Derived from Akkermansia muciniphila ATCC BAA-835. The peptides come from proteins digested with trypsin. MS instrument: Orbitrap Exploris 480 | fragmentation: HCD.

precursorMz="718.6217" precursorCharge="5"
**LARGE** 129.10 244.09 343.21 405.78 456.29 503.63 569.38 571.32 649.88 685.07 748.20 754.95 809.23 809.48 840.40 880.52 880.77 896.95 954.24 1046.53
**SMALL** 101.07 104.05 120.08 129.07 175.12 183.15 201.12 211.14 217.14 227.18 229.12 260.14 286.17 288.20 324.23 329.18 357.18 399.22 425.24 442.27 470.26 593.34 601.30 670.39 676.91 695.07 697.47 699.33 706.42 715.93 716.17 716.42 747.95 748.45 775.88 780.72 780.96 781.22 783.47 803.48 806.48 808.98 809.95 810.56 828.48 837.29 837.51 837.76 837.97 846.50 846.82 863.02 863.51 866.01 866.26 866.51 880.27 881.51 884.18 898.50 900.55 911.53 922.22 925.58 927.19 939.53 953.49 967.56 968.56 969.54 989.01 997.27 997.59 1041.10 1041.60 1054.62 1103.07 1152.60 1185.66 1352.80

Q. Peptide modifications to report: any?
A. No, there is none to report.

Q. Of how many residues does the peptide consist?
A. It has 31 residues.

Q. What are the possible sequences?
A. AGDLLMKPLLENLRKQLFPLLMEDLKILPAR
Estimated probability: 99%

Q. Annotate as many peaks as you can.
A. y_1 (175.12) | y_3 (343.21) | y_4 (456.29) | y_5 (569.38) | y_6 (697.47) | y_7 (810.56) | y_7²⁺ (405.78) | y_8 (925.58) | y_9 (1054.62) | y_10 (1185.66) | y_10²⁺ (593.34) | y_11²⁺ (649.88) | y_12²⁺ (706.42) | y_13²⁺ (754.95) | y_13³⁺ (503.63) | y_14²⁺ (828.48) | y_20³⁺ (803.48) | y_21³⁺ (846.50) | y_22³⁺ (884.18) | y_24³⁺ (954.24) | b_2 (129.07) | b_3 (244.09) | b_4 (357.18) | b_5 (470.26) | b_6 (601.30) | b_9 (939.53) | b_17²⁺ (967.56) | b_18²⁺ (1041.10) | b_24³⁺ (927.19) | a_2 (101.07) | a_4 (329.18) | a_5 (442.27) | int PLL (324.23) | int GDLL (399.22) | int PLLMED (699.33) | Imm-M (104.05) | Imm-F (120.08) | b_18²⁺ iso1 (1041.60)
Probable second peptide in the scan: REMLDSLGYRTLDELIADIVPADIR [z=4] - y_2 (288.20) | y_5 (571.32) | y_6 (670.39) | y_7 (783.47) | y_8 (898.50) | y_9 (969.54)